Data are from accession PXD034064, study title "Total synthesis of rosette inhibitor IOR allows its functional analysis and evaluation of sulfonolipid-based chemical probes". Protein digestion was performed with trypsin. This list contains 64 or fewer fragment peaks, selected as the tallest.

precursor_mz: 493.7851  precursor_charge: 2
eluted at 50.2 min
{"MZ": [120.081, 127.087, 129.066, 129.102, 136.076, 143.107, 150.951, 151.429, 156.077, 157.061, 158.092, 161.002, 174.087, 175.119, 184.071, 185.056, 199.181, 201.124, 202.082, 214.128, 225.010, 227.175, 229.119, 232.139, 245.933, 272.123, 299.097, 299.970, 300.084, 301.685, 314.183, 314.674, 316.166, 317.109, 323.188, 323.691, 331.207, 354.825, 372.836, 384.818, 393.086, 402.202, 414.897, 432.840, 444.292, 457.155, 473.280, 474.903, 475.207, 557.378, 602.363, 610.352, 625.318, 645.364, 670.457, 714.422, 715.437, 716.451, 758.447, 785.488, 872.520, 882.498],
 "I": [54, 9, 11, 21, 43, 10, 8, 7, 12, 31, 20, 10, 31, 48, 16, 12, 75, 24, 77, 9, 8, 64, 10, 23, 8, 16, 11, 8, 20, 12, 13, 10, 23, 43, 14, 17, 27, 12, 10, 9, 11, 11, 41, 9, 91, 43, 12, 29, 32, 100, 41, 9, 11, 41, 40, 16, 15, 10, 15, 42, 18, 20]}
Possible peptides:
- NSDIIIVGR, probability 99%
PTMs: none; Monoisotopic mass: 985.5556 Da; Precursor error: +0.0 ppm; Intensity explained: 53%; Bond coverage: 8 of 8; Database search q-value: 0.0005; Precursor neutral mass: 985.556 Da; Order not fixed by the main ion series: none
Labelled peaks: y1 (175.119) | y2 (232.139) | y3 (331.207) | y4 (444.292) | y5 (557.378) | y6 (670.457) | y7 (785.488) | y8 (872.520) | b2 (202.082) | b3 (317.109) | y1-NH3 (158.092) | y2-H2O (214.128) | y3-NH3 (314.183) | b2-H2O (184.071) | b2-NH3 (185.056) | b3-H2O (299.097) | b3-NH3 (300.084) | a2 (174.087) | II-CO internal (199.181) | DI-CO internal (201.124) | II internal (227.175) | DI internal (229.119)